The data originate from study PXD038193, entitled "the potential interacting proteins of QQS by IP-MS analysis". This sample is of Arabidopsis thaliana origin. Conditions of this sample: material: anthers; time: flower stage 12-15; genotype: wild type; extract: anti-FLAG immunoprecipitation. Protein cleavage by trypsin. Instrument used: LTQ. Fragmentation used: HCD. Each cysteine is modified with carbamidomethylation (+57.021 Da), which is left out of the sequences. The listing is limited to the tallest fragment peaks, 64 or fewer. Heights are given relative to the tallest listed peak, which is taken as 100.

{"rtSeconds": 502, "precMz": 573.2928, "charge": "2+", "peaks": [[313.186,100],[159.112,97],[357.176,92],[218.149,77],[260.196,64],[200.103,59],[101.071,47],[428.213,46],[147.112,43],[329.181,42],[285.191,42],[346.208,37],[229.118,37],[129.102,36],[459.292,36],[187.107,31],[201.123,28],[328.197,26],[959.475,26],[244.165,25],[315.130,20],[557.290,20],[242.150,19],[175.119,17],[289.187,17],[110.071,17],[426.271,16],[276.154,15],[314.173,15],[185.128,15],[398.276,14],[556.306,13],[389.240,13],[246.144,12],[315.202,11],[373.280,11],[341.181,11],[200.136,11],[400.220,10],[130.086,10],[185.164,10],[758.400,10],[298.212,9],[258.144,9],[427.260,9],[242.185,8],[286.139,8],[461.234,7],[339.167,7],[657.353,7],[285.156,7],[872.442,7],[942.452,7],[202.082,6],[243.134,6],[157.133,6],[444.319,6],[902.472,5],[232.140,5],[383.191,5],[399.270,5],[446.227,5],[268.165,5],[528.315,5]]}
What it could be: {"SVSNTENVAPK": "99%"}
Chemical formula: C47H80N14O19
Calculated mass: 1144.5724 Da
Precursor error: -1.2 ppm
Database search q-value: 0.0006
Residues the ladder does not order: S1-V2, N7-V8
Explained peaks: y1-H2O = 129.102, y1-NH3 = 130.086, y1 = 147.112, a2 = 159.112, b2 = 187.107, y2 = 244.165, a3 = 246.144, internal VAP = 268.165, internal NVA = 285.156, y3 = 315.202, y6(2+) = 329.181, y8-NH3(2+) = 428.213, y5 = 528.315, y6 = 657.353, y7 = 758.400, y8 = 872.442, y9-NH3 = 942.452, y9 = 959.475